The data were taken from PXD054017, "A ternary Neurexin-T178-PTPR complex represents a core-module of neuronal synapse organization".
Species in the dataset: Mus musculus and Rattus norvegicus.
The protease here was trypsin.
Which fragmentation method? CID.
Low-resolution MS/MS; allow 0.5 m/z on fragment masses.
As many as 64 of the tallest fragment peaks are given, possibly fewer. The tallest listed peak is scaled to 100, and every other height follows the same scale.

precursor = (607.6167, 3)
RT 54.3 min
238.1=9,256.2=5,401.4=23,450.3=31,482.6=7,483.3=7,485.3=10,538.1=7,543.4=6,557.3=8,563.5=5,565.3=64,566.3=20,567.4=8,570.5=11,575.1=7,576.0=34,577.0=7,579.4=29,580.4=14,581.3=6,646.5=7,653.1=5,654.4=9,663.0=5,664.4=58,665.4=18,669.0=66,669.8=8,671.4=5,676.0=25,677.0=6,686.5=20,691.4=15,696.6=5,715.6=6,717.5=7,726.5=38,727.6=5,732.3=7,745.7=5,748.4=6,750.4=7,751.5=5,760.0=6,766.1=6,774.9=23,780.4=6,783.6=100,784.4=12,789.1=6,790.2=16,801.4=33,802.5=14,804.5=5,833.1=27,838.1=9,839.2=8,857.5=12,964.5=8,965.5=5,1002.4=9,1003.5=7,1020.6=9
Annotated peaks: 783.6 (y12²⁺), 669.0 (y10²⁺), 565.3 (y4), 664.4 (y5), 726.5 (y11²⁺), 576.0 (y8²⁺), 801.4 (y6), 450.3 (y3), 579.4 (b9²⁺), 833.1 (y13²⁺), 401.4 (y6²⁺), 566.3 (y4+i), 686.5 (b11²⁺), 665.4 (y5+i), 802.5 (y6+i), 857.5 (b7), 570.5 (b9-H2O²⁺), 485.3 (b4), 1002.4 (b8-H2O), 654.4 (b6-NH3), 1020.6 (b8), 238.1 (b2-H2O), 964.5 (y7), 1003.5 (b8-H2O+i), 760.0 (b12²⁺), 671.4 (b6), 965.5 (y7+i), 256.2 (b2)
Putative peptide: (fo)-KVNDGEWYHVDFQR (likely); else K(fo)VNDGEWYHVDFQR (long shot)